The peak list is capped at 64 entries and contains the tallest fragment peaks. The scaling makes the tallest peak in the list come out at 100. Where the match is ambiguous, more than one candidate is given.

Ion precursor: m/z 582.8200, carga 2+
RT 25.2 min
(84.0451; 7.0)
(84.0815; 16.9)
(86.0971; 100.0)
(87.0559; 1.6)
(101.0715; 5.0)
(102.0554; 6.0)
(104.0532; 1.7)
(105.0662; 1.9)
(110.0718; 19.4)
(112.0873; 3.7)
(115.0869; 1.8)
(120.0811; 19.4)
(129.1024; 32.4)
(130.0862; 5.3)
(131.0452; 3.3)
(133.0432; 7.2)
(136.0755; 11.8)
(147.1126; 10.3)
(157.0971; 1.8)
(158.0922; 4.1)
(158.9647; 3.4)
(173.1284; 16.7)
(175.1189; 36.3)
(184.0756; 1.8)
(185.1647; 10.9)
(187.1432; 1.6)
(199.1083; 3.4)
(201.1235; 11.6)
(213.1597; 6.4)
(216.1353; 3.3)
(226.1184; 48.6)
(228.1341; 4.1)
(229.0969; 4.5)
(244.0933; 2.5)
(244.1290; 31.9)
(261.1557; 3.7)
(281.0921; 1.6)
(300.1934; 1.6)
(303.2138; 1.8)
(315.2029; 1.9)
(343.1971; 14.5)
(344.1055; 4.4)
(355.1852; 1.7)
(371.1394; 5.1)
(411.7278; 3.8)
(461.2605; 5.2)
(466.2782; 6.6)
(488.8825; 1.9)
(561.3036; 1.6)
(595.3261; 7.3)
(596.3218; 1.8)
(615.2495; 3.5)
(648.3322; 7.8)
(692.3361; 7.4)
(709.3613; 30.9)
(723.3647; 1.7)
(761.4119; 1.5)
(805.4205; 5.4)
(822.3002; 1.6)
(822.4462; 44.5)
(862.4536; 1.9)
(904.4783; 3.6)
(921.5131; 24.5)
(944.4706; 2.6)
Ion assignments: 175.1189 y1, 303.2138 y2, 466.2782 y3, 709.3613 y5, 355.1852 y5(2+), 822.4462 y6, 411.7278 y6(2+), 921.5131 y7, 461.2605 y7(2+), 131.0452 b1, 244.1290 b2, 343.1971 b3, 158.0922 y1-17, 692.3361 y5-17, 805.4205 y6-17, 226.1184 b2-18, 216.1353 a2, 315.2029 a3, 185.1647 internal IV-28, 213.1597 internal IV, 228.1341 internal LN, 244.0933 internal NE, 84.0451 imm. E-18, 84.0815 imm. K-17, 86.0971 imm. L/I, 87.0559 imm. N, 102.0554 imm. E, 112.0873 imm. R-17, 136.0755 imm. Y
Putative peptide: [Carbamyl]-SIVLNEYKR (prob. 99%)
Modifications: carbamylation on the N-terminus
Chemical formula: C51H85N15O16
Error: -3.8 ppm
Protein match: Polyribonucleotide nucleotidyltransferase 1, mitochondrial (PNPT1, Q8TCS8)
Protein positions: 350-358
Taxon: Homo sapiens
Neutral mass: 1163.625 Da
Order not fixed by the main ion series: N5-E6

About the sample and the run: Sample species: Homo sapiens. The sample: material: lung tissue; clinical group: lung squamous cell carcinoma tumor; method: label-free LC-MS/MS, Q Exactive, basic reversed-phase fractionation; fraction: bRPLC fraction 11. Digested with trypsin. The spectra were recorded with HCD fragmentation.